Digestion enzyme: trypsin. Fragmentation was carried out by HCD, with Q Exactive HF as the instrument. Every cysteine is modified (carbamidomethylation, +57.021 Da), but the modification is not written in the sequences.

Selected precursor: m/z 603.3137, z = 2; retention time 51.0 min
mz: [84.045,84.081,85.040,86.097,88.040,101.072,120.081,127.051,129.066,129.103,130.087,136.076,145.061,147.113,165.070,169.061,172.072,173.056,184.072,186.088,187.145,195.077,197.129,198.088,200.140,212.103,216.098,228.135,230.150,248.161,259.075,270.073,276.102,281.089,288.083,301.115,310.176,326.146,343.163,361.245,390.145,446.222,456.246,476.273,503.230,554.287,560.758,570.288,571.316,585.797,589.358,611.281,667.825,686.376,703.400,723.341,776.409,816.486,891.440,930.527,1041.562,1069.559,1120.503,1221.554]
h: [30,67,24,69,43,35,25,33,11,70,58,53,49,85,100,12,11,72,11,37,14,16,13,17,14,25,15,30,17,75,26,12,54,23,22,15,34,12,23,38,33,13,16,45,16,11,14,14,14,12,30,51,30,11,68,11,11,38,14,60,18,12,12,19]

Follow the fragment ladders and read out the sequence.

The precursor ion at m/z 603.3137 carries charge 2+, so its neutral mass is 1204.613 Da.

y ladder, read from the C-terminal end, beginning with water plus a proton (19.018):
y1 147.113: +128.095 = K
y2 248.161: +101.048 = T
y3 361.245: +113.084 = L/I
y4 476.273: +115.028 = D
y5 589.358: +113.085 = L/I
y6 703.400: +114.042 = N
y7 816.486: +113.086 = L/I
y8 930.527: +114.041 = N
The whole peptide (MH+) lies 275.09 above the last y ion, matching a gap consistent with M(+15.99) + Q

Series: b; read from: N-terminus; start: a proton (1.007):
b2 276.102: +275.095 = a gap consistent with M(+15.99) + Q
b3 390.145: +114.043 = N
b4 503.230: +113.085 = L/I

These steps get as far as [275.095 Da]NLNLDLTK, leaving the gaps open. L stands for leucine or isoleucine, which have the same mass.

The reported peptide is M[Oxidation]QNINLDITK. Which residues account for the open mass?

275.095 = M[Oxidation]Q (calculated 275.094)
Its calculated mass is 1204.612 Da, and the precursor gives 1204.613.

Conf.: 99%
Annotation:
ion	m/z
immonium Q-NH3	84.05
immonium K-NH3	84.08
immonium L/I	86.10
immonium D	88.04
immonium Q	101.07
y1-H2O	129.10
y1-NH3	130.09
y1	147.11
b2-CH4SO	212.10
y2-H2O	230.15
y2	248.16
b2-NH3	259.08
b2	276.10
b3-CH4SO	326.15
internal-NLD	343.16
y3	361.25
b3	390.15
internal-INLD	456.25
y4	476.27
b4	503.23
p-CH4SO²⁺	571.32
y5	589.36
y6-NH3	686.38
y6	703.40
y7	816.49
y8	930.53
y9-NH3	1041.56